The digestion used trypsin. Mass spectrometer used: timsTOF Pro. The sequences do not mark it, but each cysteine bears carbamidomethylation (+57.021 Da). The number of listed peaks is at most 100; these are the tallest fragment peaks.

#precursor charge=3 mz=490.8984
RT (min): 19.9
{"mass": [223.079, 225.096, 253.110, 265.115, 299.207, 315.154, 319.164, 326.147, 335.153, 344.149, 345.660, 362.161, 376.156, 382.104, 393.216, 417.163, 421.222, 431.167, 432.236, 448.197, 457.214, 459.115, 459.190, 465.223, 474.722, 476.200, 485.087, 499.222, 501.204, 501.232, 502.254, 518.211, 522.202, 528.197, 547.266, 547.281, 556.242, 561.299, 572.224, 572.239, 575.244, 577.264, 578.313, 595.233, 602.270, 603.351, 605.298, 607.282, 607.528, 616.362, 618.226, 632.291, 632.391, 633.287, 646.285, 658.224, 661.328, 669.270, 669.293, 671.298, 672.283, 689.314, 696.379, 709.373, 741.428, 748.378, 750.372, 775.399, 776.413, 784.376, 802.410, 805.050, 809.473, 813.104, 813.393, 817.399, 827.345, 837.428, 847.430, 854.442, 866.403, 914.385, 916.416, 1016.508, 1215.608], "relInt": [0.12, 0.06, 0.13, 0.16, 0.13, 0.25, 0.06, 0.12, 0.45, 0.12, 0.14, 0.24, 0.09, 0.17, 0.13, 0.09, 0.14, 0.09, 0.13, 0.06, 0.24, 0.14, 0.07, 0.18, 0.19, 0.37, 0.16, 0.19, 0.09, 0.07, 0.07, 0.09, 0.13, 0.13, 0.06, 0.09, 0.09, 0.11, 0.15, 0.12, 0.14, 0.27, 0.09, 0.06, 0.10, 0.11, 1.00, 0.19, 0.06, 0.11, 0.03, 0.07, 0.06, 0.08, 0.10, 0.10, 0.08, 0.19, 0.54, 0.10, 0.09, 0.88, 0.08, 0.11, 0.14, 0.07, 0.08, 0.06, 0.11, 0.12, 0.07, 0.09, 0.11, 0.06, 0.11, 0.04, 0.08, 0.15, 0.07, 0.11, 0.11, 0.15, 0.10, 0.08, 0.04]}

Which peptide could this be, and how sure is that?
SHHNVGGLPDYM[+15.9949]K (99%)

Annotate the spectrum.
m/z 605.298: y(5)-CH4SO
m/z 689.314: b(7)
m/z 669.293: y(5)
m/z 335.153: y(5)(2+)
m/z 476.200: b(4)
m/z 362.161: b(3)
m/z 457.214: y(3)
m/z 499.222: b(10)-NH3(2+)
m/z 393.216: y(3)-CH4SO
m/z 344.149: b(3)-H2O
m/z 784.376: b(8)-H2O
m/z 326.147: y(5)-H2O(2+)
m/z 572.239: y(4)
m/z 671.298: b(7)-H2O
m/z 672.283: b(7)-NH3
m/z 802.410: b(8)
m/z 632.291: b(6)
m/z 225.096: b(2)
m/z 775.399: y(7)-CH4SO

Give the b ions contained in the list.
b2, b3, b4, b6, b7 and b8.